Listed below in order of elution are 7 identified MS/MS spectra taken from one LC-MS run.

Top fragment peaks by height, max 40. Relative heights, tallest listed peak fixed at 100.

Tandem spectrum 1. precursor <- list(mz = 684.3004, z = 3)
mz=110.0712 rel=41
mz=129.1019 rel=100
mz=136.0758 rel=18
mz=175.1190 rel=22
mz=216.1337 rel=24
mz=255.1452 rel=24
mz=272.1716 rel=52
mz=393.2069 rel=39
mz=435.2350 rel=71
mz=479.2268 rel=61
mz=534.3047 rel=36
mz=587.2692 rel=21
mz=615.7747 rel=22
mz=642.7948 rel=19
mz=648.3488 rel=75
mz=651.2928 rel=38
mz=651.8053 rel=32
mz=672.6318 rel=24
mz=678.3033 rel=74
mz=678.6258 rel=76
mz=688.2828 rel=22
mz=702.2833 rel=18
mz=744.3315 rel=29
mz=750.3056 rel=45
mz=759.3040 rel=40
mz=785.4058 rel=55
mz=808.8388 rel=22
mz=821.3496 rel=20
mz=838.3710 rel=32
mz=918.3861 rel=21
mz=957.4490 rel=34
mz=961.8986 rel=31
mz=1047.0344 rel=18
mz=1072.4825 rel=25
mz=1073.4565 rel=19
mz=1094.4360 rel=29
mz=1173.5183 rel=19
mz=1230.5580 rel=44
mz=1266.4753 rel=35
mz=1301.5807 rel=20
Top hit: KSC[Carbamidomethyl]STGEAGTDGDHNVYPR
P(correct): 99%
Lower-ranked matches: nothing close
Precursor mass error: -0.8 ppm | Precursor neutral mass: 2049.879 Da
Peak labels: Imm-H = 110.07; Imm-Y = 136.08; y1 = 175.12; b2 = 216.13; y2-17 = 255.15; y2 = 272.17; y6^2 = 393.21; y3 = 435.24; y8^2 = 479.23; y4 = 534.30; y10^2 = 587.27; y11^2 = 615.77; y12-17^2 = 642.79; y5 = 648.35; y12^2 = 651.29; prec-18^3 = 678.30; prec-17^3 = 678.63; b14^2 = 702.28; y14^2 = 744.33; b7 = 750.31; b15^2 = 759.30; y6 = 785.41; b16^2 = 808.84; b8 = 821.35; y16^2 = 838.37; y17^2 = 918.39; y8 = 957.45; y18^2 = 961.90; y9 = 1072.48; b11 = 1094.44; y10 = 1173.52; y11 = 1230.56; b13 = 1266.48; y12 = 1301.58

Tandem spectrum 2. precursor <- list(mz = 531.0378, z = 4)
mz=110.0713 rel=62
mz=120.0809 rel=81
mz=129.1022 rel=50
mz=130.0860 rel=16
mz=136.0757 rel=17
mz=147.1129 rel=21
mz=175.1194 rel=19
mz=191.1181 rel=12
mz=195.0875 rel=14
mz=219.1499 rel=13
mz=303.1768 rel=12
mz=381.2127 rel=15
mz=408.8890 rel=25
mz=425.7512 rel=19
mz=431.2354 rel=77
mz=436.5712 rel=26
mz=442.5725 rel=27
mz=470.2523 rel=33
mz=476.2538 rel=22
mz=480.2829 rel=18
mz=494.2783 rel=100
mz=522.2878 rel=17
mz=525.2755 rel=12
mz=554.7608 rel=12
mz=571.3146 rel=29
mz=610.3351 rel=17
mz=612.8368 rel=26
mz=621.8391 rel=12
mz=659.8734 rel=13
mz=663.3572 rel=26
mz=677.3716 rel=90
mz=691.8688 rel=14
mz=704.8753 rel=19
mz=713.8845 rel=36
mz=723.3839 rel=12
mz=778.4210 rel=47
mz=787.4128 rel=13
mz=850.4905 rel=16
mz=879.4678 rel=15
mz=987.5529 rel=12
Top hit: HGSVSLLRHPGTTTFVQQR
P(correct): 99%
Lower-ranked matches: nothing close
Precursor mass error: -0.9 ppm | Precursor neutral mass: 2120.122 Da
Peak labels: Imm-H = 110.07; Imm-F = 120.08; y1 = 175.12; b2 = 195.09; y2 = 303.18; b11^3 = 381.21; b8^2 = 425.75; y3 = 431.24; int TFVQ = 476.25; b9^2 = 494.28; b11^2 = 571.31; b12-18^2 = 612.84; b12^2 = 621.84; b13-18^2 = 663.36; y5 = 677.37; b14-18^2 = 713.88; y6 = 778.42; b15-18^2 = 787.41; b8 = 850.49; y7 = 879.47; b9 = 987.55

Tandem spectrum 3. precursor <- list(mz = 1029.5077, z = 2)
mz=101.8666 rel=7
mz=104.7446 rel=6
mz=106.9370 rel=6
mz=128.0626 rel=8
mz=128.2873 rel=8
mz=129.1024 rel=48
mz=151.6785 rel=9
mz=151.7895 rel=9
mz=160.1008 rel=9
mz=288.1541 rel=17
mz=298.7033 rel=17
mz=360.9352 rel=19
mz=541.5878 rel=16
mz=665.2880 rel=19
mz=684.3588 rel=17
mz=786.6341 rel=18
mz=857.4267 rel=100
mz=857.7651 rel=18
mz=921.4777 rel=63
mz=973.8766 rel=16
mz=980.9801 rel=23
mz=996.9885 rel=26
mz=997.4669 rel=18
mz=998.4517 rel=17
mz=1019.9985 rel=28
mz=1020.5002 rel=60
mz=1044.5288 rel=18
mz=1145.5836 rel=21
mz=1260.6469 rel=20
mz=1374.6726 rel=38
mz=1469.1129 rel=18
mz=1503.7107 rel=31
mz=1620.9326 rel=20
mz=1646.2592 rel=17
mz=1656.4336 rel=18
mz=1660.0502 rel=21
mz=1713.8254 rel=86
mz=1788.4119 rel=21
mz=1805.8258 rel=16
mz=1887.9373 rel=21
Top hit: SEKPLENDTGLQAQDISGR
P(correct): 90%
Lower-ranked matches: nothing close
Precursor mass error: -0.8 ppm | Precursor neutral mass: 2057.001 Da
Peak labels: b6 = 684.36; y16^2 = 857.43; y17^2 = 921.48; b9-17 = 997.47; prec-18^2 = 1020.50; y10 = 1044.53; y11 = 1145.58; y13 = 1374.67; y14 = 1503.71; y16 = 1713.83

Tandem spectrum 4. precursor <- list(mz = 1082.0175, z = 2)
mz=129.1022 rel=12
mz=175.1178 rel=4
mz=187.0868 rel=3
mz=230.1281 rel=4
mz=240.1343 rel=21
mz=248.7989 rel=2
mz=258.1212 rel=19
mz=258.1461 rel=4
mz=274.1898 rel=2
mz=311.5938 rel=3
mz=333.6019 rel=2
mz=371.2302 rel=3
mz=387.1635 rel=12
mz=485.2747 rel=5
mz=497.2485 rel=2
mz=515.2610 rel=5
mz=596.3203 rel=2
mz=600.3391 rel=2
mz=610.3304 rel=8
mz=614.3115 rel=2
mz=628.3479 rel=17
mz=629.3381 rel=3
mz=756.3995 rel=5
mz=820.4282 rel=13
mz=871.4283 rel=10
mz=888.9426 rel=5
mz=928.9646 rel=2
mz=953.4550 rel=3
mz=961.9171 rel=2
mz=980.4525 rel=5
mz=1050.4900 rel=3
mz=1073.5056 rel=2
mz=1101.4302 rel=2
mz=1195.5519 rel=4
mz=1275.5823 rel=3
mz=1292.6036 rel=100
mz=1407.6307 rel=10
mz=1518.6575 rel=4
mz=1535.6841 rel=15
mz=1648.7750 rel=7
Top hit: AWEKIQDPGSAC[Carbamidomethyl]PSFNTVR
P(correct): 99%
Lower-ranked matches: nothing close
Precursor mass error: -0.5 ppm | Precursor neutral mass: 2162.020 Da
Peak labels: y1 = 175.12; a2 = 230.13; int EK-18 = 240.13; b2 = 258.12; int EK = 258.15; y2 = 274.19; int EKI = 371.23; b3 = 387.16; b4-18 = 497.25; b4 = 515.26; b5-18 = 610.33; b5 = 628.35; b6 = 756.40; y7 = 820.43; b7 = 871.43; y16^2 = 888.94; y17^2 = 953.46; y8 = 980.45; prec-17^2 = 1073.51; y11 = 1195.55; y12-17 = 1275.58; y12 = 1292.60; y13 = 1407.63; y14-17 = 1518.66; y14 = 1535.68; y15 = 1648.78

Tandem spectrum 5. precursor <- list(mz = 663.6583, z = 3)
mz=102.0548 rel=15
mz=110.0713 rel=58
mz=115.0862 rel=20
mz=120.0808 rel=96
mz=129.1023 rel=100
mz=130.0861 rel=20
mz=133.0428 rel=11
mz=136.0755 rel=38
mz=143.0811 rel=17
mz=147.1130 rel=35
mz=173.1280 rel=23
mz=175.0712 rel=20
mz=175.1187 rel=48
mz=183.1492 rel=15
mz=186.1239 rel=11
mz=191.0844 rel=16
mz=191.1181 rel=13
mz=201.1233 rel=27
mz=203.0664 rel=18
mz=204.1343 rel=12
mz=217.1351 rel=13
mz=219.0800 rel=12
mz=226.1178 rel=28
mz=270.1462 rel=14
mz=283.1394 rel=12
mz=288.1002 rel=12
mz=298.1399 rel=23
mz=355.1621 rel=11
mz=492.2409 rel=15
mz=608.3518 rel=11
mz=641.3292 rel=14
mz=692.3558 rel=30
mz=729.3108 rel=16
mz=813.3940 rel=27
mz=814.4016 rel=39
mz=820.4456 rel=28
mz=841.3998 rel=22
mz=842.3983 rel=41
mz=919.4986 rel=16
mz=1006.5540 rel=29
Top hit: DSLSMSSFQSVKSISNSGK
P(correct): 90%
Lower-ranked matches: nothing close
Precursor mass error: +0.5 ppm | Precursor neutral mass: 1987.953 Da
Peak labels: Imm-F = 120.08; y1-18 = 129.10; y1-17 = 130.09; y1 = 147.11; a2 = 175.07; y2-18 = 186.12; b2 = 203.07; y2 = 204.13; b3-18 = 298.14; y5 = 492.24; y7 = 692.36; y8 = 820.45; y10 = 1006.55

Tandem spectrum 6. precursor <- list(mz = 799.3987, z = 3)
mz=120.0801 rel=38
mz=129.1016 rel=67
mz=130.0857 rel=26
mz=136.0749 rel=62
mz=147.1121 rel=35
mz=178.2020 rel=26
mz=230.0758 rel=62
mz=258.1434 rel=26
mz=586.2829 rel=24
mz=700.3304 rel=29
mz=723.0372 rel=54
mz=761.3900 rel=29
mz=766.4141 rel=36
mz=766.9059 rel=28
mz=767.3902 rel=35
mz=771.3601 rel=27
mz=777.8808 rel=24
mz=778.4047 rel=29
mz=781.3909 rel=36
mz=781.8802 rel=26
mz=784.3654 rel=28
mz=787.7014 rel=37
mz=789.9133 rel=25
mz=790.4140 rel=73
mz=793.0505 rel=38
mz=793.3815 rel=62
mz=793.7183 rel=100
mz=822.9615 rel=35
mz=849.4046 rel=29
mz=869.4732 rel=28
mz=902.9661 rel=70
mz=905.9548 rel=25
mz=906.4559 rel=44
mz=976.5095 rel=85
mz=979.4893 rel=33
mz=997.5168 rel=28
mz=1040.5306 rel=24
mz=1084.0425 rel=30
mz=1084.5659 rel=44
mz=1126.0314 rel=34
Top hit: DNSQFC[Carbamidomethyl]LQRIHQGLIFYEK
P(correct): 99%
Lower-ranked matches: nothing close
Precursor mass error: -0.0 ppm | Precursor neutral mass: 2395.174 Da
Peak labels: Imm-F = 120.08; y1-18 = 129.10; y1-17 = 130.09; Imm-Y = 136.07; y1 = 147.11; b2 = 230.08; y2-18 = 258.14; y4 = 586.28; b11^2 = 700.33; y17^3 = 723.04; y12^2 = 766.41; b13-17^2 = 784.37; prec-18^3 = 793.38; prec-17^3 = 793.72; y13^2 = 822.96; b14^2 = 849.40; y7 = 869.47; y14^2 = 902.97; b15^2 = 905.95; b15^2+i = 906.46; y15^2 = 976.51; b16^2 = 979.49; y8 = 997.52; y16^2 = 1040.53; y17^2 = 1084.04

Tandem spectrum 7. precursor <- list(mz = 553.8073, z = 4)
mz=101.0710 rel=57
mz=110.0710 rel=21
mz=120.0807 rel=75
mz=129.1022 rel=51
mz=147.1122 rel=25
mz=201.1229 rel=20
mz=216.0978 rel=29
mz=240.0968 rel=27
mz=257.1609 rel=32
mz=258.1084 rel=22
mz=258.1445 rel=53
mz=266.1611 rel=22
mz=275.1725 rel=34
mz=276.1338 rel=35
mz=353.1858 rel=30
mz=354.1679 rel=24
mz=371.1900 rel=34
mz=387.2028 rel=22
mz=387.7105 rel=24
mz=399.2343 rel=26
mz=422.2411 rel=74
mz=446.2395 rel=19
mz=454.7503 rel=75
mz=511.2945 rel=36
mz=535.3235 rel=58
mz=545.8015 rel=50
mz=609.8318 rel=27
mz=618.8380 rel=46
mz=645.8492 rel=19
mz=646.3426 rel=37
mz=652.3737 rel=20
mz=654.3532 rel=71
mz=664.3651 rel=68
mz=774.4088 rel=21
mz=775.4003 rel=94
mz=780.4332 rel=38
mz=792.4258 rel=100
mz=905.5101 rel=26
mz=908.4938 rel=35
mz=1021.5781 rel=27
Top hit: KHSLSVQQLSQALQELFQK
P(correct): 99%
Lower-ranked matches: nothing close
Precursor mass error: -0.5 ppm | Precursor neutral mass: 2211.200 Da
Peak labels: Imm-Q = 101.07; Imm-H = 110.07; Imm-F = 120.08; y1-18 = 129.10; y1 = 147.11; int SL = 201.12; int SQ = 216.10; int QE-18 = 240.10; y2-18 = 257.16; int QE = 258.11; y2-17 = 258.14; b2 = 266.16; y2 = 275.17; int FQ = 276.13; int LQE = 371.19; y6-18^2 = 387.71; y3 = 422.24; b8-17^2 = 446.24; b8^2 = 454.75; b9^2 = 511.29; y4 = 535.32; b10-18^2 = 545.80; b11-18^2 = 609.83; b11^2 = 618.84; b12-17^2 = 645.85; b6 = 652.37; b12^2 = 654.35; y5 = 664.37; y6-18 = 774.41; y6-17 = 775.40; b7 = 780.43; y6 = 792.43; y7 = 905.51; b8 = 908.49; b9 = 1021.58

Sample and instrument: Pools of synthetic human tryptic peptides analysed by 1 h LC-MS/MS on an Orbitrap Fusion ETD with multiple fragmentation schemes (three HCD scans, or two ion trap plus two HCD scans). The sample: run type: standard. Precursors were fragmented using HCD. Source: synthetic peptides.